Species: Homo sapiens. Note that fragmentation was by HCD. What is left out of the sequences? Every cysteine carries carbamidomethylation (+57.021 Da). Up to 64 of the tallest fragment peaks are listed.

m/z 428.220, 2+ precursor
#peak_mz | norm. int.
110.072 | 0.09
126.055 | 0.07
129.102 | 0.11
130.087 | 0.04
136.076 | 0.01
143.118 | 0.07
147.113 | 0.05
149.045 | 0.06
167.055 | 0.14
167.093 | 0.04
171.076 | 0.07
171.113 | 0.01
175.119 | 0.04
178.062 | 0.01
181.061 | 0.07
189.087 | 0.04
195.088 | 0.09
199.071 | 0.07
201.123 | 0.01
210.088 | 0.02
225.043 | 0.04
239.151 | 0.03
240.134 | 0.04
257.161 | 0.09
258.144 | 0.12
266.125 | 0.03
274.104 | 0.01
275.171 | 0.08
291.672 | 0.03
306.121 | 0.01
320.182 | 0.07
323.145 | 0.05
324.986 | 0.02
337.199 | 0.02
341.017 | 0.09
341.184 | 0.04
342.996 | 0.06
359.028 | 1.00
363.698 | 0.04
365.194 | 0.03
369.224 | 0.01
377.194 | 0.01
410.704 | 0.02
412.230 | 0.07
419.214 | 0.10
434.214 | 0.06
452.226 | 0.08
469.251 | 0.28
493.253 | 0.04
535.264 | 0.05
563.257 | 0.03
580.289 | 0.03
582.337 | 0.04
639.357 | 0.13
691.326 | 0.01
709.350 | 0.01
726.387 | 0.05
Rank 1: ESGLGHQK (confidence 0.99)
PTMs: none
Chemical formula: C35H58N12O13
Monoisotopic mass: 854.4246 Da
Share of listed intensity explained: 42%
Protein: Nesprin-4 (SYNE4, Q8N205)
Location: 302-309
Species: Homo sapiens
Measured neutral mass: 854.425 Da
Residues the ladder does not order: none
Fragment matches:
147.113,y1
275.171,y2
412.230,y3
469.251,y4
582.337,y5
291.672,y5++
639.357,y6
320.182,y6++
726.387,y7
363.698,y7++
274.104,b3
129.102,y1-H2O
130.087,y1-NH3
257.161,y2-H2O
258.144,y2-NH3
452.226,y4-NH3
199.071,b2-H2O
563.257,b6-H2O
189.087,a2
419.214,parent-H2O++
323.145,internal GHQ
365.194,internal GLGH
110.072,H immonium